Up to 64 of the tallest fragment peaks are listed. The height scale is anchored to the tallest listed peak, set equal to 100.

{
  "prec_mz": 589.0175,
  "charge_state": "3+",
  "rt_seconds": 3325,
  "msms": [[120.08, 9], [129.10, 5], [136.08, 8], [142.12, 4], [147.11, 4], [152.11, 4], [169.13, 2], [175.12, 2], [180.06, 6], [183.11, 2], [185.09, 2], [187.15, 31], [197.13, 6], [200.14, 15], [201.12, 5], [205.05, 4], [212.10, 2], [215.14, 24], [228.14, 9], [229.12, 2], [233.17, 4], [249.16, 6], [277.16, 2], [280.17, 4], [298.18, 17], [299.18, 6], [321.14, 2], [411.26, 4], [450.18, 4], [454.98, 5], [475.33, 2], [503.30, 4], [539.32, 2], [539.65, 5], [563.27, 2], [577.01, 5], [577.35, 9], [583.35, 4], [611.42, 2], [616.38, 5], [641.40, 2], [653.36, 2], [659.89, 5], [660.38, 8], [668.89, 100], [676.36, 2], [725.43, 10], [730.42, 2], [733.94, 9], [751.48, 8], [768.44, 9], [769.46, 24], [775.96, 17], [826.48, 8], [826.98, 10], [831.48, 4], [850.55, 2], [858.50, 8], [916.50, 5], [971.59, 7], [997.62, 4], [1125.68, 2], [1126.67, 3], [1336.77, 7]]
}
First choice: LTTIPNGAFVYLSKLK, very high, 99%
Chemical formula: C84H137N19O22
Precursor error: +6.9 ppm
Backbone bonds with an ion: 10 of 15
From protein: Leucine-rich repeat-containing protein 4C (LRRC4C, Q9HCJ2)
Species: Homo sapiens
Precursor neutral mass: 1764.031 Da
Residues the ladder does not order: P5-N6, G7-A8, Y11-L12, S13-L15
Assignments: {"imm(F)": 120.08, "y1-H2O": 129.10, "imm(Y)": 136.08, "y1": 147.11, "LS-H2O internal": 183.11, "a2": 187.15, "b2-H2O": 197.13, "LS internal": 201.12, "PN internal": 212.10, "b2": 215.14, "YL-CO internal": 249.16, "YL internal": 277.16, "b3-H2O": 298.18, "b4-H2O": 411.26, "y4": 475.33, "precursor-NH3+++": 583.35, "y12-H2O++": 659.89, "y12-NH3++": 660.38, "y12++": 668.89, "y13++": 725.43, "y6": 751.48, "b8": 768.44, "y14++": 775.96, "y15++": 826.48, "y15++ iso1": 826.98, "y7": 850.55, "y8": 997.62, "y10": 1125.68, "y12": 1336.77}

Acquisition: The sample comes from Homo sapiens. Peptides were generated by digestion with trypsin. Acquired with HCD fragmentation.